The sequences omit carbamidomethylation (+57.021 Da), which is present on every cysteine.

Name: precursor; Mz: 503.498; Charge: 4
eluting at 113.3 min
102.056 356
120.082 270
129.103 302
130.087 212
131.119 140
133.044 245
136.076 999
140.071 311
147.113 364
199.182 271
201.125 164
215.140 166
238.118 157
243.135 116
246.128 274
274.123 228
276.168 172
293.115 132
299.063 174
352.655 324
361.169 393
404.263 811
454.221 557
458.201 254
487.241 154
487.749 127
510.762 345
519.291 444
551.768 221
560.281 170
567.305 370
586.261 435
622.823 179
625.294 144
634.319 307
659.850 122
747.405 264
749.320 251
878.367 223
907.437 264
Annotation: Imm-E at 102.06, y1-H2O at 129.10, y1-NH3 at 130.09, Imm-C(cam) at 133.04, Imm-Y at 136.08, y1 at 147.11, internal EL-CO at 215.14, internal EL at 243.14, internal LC-CO at 246.13, internal LC at 274.12, internal YE at 293.12, y3 at 404.26, y7^2+ at 454.22, b4 at 458.20, y8^2+ at 510.76, y4 at 519.29, y9^2+ at 567.31, b5 at 586.26, y10-H2O^2+ at 622.82, y5 at 634.32, y6 at 747.41, b6 at 749.32, b7 at 878.37, y7 at 907.44
Hits:
1) ADRDQYELLCLDN[+0.9840]TRK: 0.99
Modified residues: deamidation on N13 | Formula: C83H135N25O31S | Protein's organism: Homo sapiens | Measured neutral mass: 2009.963 Da

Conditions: The sample was taken from Homo sapiens. Conditions of this sample: material: colorectal tissue, microdissected cells (FFPE); clinical group: adenoma. Protease: trypsin. Peptide fragmentation: HCD.